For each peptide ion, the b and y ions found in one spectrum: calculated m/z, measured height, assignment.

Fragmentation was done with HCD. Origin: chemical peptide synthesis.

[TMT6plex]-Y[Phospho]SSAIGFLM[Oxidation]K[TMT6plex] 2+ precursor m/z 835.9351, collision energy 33
1. 376.276 (10000) [y1]
2. 473.200 (4199) [b1]
3. 523.311 (1801) [y2]
4. 560.232 (1600) [b2]
5. 636.395 (1600) [y3]
6. 647.264 (1200) [b3]
7. 718.301 (3999) [b4]
8. 831.385 (7598) [b5]
9. 840.485 (4900) [y5]
10. 888.407 (2300) [b6]
11. 953.569 (900) [y6]
12. 1035.475 (3799) [b7]
13. 1148.559 (3201) [b8]
14. 1198.670 (1100) [y9]
15. 1295.594 (1200) [b9]

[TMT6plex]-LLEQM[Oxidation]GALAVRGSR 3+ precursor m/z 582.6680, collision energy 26
1. 581.311 (10000) [y11^2+]
2. 585.381 (10000) [b3]
3. 702.375 (10000) [y13^2+]

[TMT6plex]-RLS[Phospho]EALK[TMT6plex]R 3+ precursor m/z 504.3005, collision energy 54
1. 175.119 (10000) [y1]
2. 193.639 (2800) [b1^2+]
3. 250.181 (200) [b2^2+]
4. 323.234 (200) [y3^2+]
5. 358.753 (1100) [y4^2+]
6. 386.271 (3799) [b1]
7. 499.355 (1000) [b2]
8. 532.377 (200) [y2]
9. 716.498 (300) [y4]

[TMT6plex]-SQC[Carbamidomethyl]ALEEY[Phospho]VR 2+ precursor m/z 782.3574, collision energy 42
1. 175.119 (10000) [y1]
2. 274.187 (1400) [y2]
3. 317.202 (3101) [b1]
4. 445.261 (2100) [b2]
5. 517.217 (2200) [y3]
6. 605.291 (3501) [b3]
7. 646.260 (2100) [y4]
8. 676.329 (5000) [b4]
9. 789.413 (3000) [b5]
10. 888.386 (1100) [y6]
11. 918.455 (2600) [b6]
12. 959.423 (1100) [y7]
13. 1047.498 (2200) [b7]

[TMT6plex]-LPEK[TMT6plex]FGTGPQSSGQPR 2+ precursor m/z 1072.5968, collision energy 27
1. 175.119 (200) [y1]
2. 272.172 (900) [y2]
3. 343.254 (5000) [b1]
4. 400.230 (300) [y3]
5. 457.252 (200) [y4]
6. 544.284 (300) [y5]
7. 569.350 (800) [b3]
8. 631.316 (400) [y6]
9. 788.426 (1300) [y13^2+]
10. 844.475 (400) [b12^2+]
11. 852.947 (200) [y14^2+]
12. 856.427 (600) [y8]
13. 901.473 (10000) [y15^2+]
14. 913.449 (600) [y9]
15. 926.608 (700) [b4]
16. 937.015 (1500) [b14^2+]
17. 985.541 (300) [b15^2+]
18. 1014.496 (400) [y10]
19. 1130.697 (300) [b6]
20. 1218.586 (900) [y12]
21. 1231.745 (200) [b7]
22. 1288.767 (400) [b8]
23. 1513.878 (200) [b10]
24. 1575.844 (500) [y13]
25. 1801.939 (3799) [y15]
26. 1873.022 (200) [b14]
27. 1970.075 (300) [b15]

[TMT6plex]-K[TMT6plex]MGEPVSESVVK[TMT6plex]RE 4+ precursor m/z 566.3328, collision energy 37
1. 148.060 (700) [y1]
2. 294.218 (2100) [b1^2+]
3. 304.162 (500) [y2]
4. 359.738 (1200) [b2^2+]
5. 380.748 (400) [y4^2+]
6. 388.249 (1700) [b3^2+]
7. 452.770 (10000) [b4^2+]
8. 473.798 (5698) [y6^2+]
9. 501.296 (2500) [b5^2+]
10. 538.319 (700) [y7^2+]
11. 550.831 (3999) [b6^2+]
12. 581.835 (2300) [y8^2+]
13. 594.347 (2500) [b7^2+]
14. 631.369 (1000) [y9^2+]
15. 653.723 (1000) [b12^3+]
16. 658.868 (4199) [b8^2+]
17. 661.419 (800) [y3]
18. 679.896 (7002) [y10^2+]
19. 751.918 (600) [b10^2+]
20. 760.488 (400) [y4]
21. 772.928 (1000) [y12^2+]
22. 838.448 (900) [y13^2+]
23. 904.533 (600) [b4]
24. 946.588 (300) [y6]
25. 1162.663 (700) [y8]

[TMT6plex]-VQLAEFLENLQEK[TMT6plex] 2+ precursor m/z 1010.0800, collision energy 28
1. 329.239 (8501) [b1]
2. 376.276 (8799) [y1]
3. 457.297 (7100) [b2]
4. 505.318 (5801) [y2]
5. 570.381 (7300) [b3]
6. 633.377 (6201) [y3]
7. 641.418 (6802) [b4]
8. 746.461 (2400) [y4]
9. 770.461 (10000) [b5]
10. 860.504 (6299) [y5]
11. 917.529 (5898) [b6]
12. 989.547 (6001) [y6]
13. 1030.613 (5898) [b7]
14. 1102.631 (4399) [y7]
15. 1159.656 (5200) [b8]
16. 1249.699 (4500) [y8]
17. 1273.699 (2700) [b9]
18. 1378.742 (5298) [y9]
19. 1386.783 (2500) [b10]
20. 1449.779 (4800) [y10]
21. 1514.842 (900) [b11]
22. 1562.863 (2400) [y11]
23. 1643.884 (2100) [b12]
24. 1690.921 (2600) [y12]

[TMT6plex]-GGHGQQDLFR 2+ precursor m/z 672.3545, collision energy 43
1. 175.119 (8799) [y1]
2. 287.192 (1300) [b1]
3. 322.187 (1400) [y2]
4. 333.680 (3799) [b5^2+]
5. 344.213 (1801) [b2]
6. 397.709 (1400) [b6^2+]
7. 435.271 (10000) [y3]
8. 455.222 (8701) [b7^2+]
9. 481.272 (2800) [b3]
10. 511.764 (600) [b8^2+]
11. 538.294 (3601) [b4]
12. 666.352 (2200) [b5]
13. 794.411 (800) [b6]
14. 863.437 (2300) [y7]
15. 909.438 (3899) [b7]
16. 1000.496 (900) [y8]

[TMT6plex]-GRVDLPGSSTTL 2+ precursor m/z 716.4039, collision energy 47
1. 132.102 (2083) [y1]
2. 233.150 (2709) [y2]
3. 287.192 (834) [b1]
4. 434.266 (1250) [b6^2+]
5. 443.293 (2291) [b2]
6. 462.777 (1459) [b7^2+]
7. 506.293 (1041) [b8^2+]
8. 542.361 (625) [b3]
9. 549.809 (625) [b9^2+]
10. 657.388 (10000) [b4]
11. 662.336 (417) [y7]
12. 770.472 (1041) [b5]
13. 924.546 (625) [b7]
14. 1011.578 (208) [b8]
15. 1098.610 (208) [b9]

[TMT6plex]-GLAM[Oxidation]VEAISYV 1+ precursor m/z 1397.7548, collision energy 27
1. 400.276 (700) [b2]
2. 471.313 (700) [b3]
3. 618.348 (1500) [b4]
4. 717.417 (2200) [b5]
5. 846.459 (3101) [b6]
6. 917.496 (4700) [b7]
7. 1030.580 (10000) [b8]
8. 1117.612 (3501) [b9]
9. 1280.676 (1801) [b10]

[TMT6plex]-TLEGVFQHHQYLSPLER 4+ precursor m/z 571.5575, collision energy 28
1. 175.119 (1300) [y1]
2. 257.653 (4900) [y4^2+]
3. 301.169 (1700) [y5^2+]
4. 304.162 (500) [y2]
5. 331.218 (500) [b1]
6. 417.246 (1200) [y3]
7. 444.302 (2600) [b2]
8. 469.584 (4800) [b10^3+]
9. 514.298 (10000) [y4]
10. 518.932 (2200) [y12^3+]
11. 523.939 (9102) [b11^3+]
12. 551.955 (800) [y13^3+]
13. 561.633 (3501) [b12^3+]
14. 570.962 (1700) [y14^3+]
15. 573.345 (2300) [b3]
16. 590.644 (4299) [b13^3+]
17. 601.330 (9302) [y5]
18. 630.366 (7700) [b4]
19. 639.843 (3101) [b9^2+]
20. 640.331 (4700) [y10^2+]
21. 703.873 (3401) [b10^2+]
22. 704.360 (3899) [y11^2+]
23. 714.414 (2800) [y6]
24. 729.434 (4600) [b5]
25. 777.894 (7700) [y12^2+]
26. 785.404 (3799) [b11^2+]
27. 827.428 (600) [y13^2+]
28. 841.946 (1600) [b12^2+]
29. 855.939 (1500) [y14^2+]
30. 877.478 (1899) [y7]
31. 885.462 (700) [b13^2+]
32. 1005.536 (800) [y8]
33. 1142.595 (800) [y9]

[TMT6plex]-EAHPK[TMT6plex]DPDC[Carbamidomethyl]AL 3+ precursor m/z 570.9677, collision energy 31
1. 132.102 (400) [y1]
2. 203.139 (400) [y2]
3. 284.158 (900) [b3^2+]
4. 359.213 (400) [b1]
5. 363.170 (700) [y3]
6. 430.250 (1200) [b2]
7. 511.313 (2100) [b5^2+]
8. 567.309 (3201) [b3]
9. 568.827 (10000) [b6^2+]
10. 572.797 (1801) [y8^2+]
11. 575.249 (2000) [y5]
12. 617.353 (100) [b7^2+]
13. 641.327 (100) [y9^2+]
14. 674.867 (2100) [b8^2+]
15. 676.845 (200) [y10^2+]
16. 690.276 (300) [y6]
17. 754.882 (700) [b9^2+]
18. 790.401 (700) [b10^2+]
19. 1047.534 (200) [y7]
20. 1144.587 (800) [y8]

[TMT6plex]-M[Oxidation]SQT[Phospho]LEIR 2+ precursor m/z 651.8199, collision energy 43
1. 175.119 (6699) [y1]
2. 288.203 (10000) [y2]
3. 377.206 (400) [b1]
4. 464.238 (200) [b2]
5. 530.330 (1400) [y4]
6. 592.296 (300) [b3]

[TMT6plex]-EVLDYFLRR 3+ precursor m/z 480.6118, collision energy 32
1. 175.119 (3000) [y1]
2. 296.190 (400) [y4^2+]
3. 331.220 (400) [y2]
4. 359.213 (800) [b1]
5. 377.722 (10000) [y5^2+]
6. 444.304 (300) [y3]
7. 458.281 (1700) [b2]
8. 541.311 (300) [y8^2+]
9. 571.365 (900) [b3]
10. 591.373 (700) [y4]
11. 633.358 (900) [b8^2+]
12. 686.392 (7900) [b4]
13. 754.436 (500) [y5]
14. 849.456 (800) [b5]
15. 996.524 (200) [b6]